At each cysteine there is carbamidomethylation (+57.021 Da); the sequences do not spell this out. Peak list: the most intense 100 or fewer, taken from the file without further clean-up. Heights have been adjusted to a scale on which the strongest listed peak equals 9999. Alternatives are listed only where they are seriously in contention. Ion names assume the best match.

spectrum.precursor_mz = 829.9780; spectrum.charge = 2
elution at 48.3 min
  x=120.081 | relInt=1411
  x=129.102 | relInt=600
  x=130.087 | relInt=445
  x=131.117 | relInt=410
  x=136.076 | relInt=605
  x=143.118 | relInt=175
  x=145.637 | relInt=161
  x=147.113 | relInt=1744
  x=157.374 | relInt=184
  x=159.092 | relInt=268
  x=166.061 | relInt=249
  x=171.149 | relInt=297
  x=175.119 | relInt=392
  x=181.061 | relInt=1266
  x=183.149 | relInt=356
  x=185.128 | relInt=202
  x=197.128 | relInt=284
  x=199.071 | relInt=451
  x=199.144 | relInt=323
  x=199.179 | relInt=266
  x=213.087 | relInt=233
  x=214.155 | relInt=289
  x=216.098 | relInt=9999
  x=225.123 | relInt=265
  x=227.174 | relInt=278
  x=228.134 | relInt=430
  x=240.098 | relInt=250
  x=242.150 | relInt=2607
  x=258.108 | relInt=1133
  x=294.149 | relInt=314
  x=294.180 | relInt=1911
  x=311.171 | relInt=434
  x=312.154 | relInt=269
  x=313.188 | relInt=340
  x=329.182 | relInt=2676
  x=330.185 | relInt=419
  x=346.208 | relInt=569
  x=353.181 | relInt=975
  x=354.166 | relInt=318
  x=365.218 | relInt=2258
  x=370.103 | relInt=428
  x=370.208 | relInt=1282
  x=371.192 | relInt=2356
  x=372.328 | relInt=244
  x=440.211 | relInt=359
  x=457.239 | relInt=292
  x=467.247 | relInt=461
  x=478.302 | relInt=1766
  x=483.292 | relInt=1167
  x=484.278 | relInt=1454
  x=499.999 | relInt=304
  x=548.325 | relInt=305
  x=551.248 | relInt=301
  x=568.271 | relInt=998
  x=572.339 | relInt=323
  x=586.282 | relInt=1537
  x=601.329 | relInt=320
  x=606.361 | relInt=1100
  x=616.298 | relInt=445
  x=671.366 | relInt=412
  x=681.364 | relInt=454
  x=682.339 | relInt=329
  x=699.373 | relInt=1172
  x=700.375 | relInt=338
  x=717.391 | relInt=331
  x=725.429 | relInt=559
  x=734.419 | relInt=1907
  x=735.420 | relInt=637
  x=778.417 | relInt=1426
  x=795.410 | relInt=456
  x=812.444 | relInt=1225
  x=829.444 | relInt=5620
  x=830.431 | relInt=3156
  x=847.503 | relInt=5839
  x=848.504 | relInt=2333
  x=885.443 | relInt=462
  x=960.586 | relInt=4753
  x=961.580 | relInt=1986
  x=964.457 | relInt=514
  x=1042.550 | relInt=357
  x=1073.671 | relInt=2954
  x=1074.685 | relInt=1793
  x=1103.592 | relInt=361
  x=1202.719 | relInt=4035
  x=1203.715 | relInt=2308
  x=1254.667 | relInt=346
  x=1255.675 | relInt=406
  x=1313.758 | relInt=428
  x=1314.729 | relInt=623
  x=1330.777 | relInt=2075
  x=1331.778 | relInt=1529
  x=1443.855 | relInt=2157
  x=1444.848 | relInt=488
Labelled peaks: 147.113 y1, 294.180 y2, 365.218 y3, 478.302 y4, 606.361 y5, 734.419 y6, 847.503 y7, 960.586 y8, 1073.671 y9, 1202.719 y10, 1330.777 y11, 1443.855 y12, 216.098 b2, 329.182 b3, 457.239 b4, 586.282 b5, 699.373 b6, 812.444 b7, 129.102 y1-H2O, 130.087 y1-NH3, 717.391 y6-NH3, 199.071 b2-NH3, 311.171 b3-H2O, 312.154 b3-NH3, 440.211 b4-NH3, 568.271 b5-H2O, 682.339 b6-NH3, 185.128 IA internal, 199.179 LI-CO internal, 214.155 QL-CO internal, 227.174 LI internal, 240.098 QE-H2O internal, 242.150 QL internal, 258.108 QE internal, 313.188 QIA internal, 353.181 LQE-H2O internal, 370.208 QLQ internal, 371.192 LQE internal, 483.292 ILQQ internal, 484.278 LQEL internal, 120.081 imm. F, 330.185 b3 iso1, 700.375 b6 iso1, 735.420 y6 iso1, 848.504 y7 iso1, 1203.715 y10 iso1, 1331.778 y11 iso1, 1444.848 y12 iso1
Sequences that fit: {"SQLQELILQQIAFK": 0.99}
Chemical formula: C76H127N19O22; Calculated mass: 1657.9403 Da; Error: +0.7 ppm; Matched intensity: 72%; Bond coverage: 12 of 13; Precursor neutral mass: 1657.941 Da; Stretches of unproven order: S1-Q2

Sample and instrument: Species of origin: Homo sapiens. Fragmentation = HCD.